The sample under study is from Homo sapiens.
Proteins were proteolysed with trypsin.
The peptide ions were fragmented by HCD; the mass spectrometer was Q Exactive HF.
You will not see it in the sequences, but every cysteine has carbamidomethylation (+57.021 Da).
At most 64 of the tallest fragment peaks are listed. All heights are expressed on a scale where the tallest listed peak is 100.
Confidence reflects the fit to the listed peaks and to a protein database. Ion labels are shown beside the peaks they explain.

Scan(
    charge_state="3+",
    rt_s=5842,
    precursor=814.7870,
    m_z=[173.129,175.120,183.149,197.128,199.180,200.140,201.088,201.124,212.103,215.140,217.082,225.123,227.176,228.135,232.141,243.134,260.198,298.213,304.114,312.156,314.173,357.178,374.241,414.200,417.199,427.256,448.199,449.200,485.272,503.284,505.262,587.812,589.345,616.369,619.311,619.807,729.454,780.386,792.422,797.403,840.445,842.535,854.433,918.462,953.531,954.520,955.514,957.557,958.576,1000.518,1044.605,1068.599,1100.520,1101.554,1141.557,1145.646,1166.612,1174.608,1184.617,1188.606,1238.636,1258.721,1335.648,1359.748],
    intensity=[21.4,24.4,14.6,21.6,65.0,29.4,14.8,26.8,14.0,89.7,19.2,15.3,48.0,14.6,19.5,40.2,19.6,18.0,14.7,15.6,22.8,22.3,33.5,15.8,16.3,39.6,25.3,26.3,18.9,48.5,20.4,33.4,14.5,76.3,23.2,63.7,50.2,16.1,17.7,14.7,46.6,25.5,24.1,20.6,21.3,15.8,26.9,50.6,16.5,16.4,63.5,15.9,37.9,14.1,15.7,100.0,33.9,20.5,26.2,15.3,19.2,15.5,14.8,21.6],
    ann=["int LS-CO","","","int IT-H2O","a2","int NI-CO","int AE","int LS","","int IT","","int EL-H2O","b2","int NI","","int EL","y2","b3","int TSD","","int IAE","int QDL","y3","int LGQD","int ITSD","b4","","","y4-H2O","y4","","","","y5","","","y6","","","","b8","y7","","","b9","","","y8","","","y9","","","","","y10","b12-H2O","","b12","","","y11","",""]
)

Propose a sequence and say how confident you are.
LIAELGQDLSGSITSDLILENIK
Confidence: 99%

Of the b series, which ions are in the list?
b2, b3, b4, b8, b9 and b12.

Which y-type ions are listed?
y2, y3, y4, y5, y6, y7, y8, y9, y10 and y11.